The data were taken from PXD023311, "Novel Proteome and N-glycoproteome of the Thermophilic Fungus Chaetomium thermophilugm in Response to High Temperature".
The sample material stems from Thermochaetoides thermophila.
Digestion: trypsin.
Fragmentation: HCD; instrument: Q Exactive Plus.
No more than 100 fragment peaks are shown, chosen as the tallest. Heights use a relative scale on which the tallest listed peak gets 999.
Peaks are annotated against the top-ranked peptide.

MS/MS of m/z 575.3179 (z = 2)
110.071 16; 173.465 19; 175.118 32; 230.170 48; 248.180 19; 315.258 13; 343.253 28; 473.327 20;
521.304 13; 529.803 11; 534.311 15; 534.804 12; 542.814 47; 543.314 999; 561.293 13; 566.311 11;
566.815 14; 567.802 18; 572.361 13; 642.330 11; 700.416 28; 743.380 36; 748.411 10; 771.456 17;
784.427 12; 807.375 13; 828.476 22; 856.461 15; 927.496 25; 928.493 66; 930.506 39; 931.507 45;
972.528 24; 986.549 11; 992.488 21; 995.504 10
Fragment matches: 175.12 -> y1, 807.38 -> y8, 343.25 -> b1, 572.36 -> b4, 700.42 -> b5, 771.46 -> b6, 828.48 -> b7, 642.33 -> y7-CH4SO, 743.38 -> y8-CH4SO, 315.26 -> a1, 473.33 -> a3, 543.31 -> precursor-CH4SO²⁺, 566.31 -> precursor-H2O²⁺, 230.17 -> whole tag, 566.82 -> precursor-H2O²⁺ 13C
Top hit: (+229.16)-LTGAQAGM(+15.99)R - strong
PTMs: a TMT 6/10/11-plex tag on the N-terminus and oxidation on M8
Precursor error: +3.3 ppm
Bonds covered: 6 of 8
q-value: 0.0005
Protein match: NOT2/NOT3/NOT5 C-terminal domain-containing protein (CTHT_0033050, G0S5I2)
Residues: 38-46
Protein's organism: Chaetomium thermophilum
Observed mass: 1148.621 Da